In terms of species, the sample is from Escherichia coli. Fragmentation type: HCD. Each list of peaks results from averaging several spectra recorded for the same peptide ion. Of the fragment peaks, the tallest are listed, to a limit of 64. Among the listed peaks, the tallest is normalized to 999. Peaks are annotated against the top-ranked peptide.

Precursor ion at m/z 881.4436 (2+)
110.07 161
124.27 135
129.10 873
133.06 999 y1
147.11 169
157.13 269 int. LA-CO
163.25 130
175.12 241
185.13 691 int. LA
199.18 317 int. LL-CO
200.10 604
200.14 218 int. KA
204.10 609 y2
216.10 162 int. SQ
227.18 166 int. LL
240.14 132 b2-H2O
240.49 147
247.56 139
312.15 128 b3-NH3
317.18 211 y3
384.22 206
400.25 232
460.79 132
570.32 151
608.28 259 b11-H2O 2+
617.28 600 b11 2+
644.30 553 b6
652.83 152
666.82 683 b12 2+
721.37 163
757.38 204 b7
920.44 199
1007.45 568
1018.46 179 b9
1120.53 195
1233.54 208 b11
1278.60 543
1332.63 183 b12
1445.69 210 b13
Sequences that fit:
1. EKANSNIC(cam)TSQVLLAN (confidence 99%)
Modifications: carbamidomethylation on C8; Chemical formula: C72H124N22O27S; Taxon: Escherichia coli; Residues the ladder does not order: E1-N6, C8-T9, S10-Q11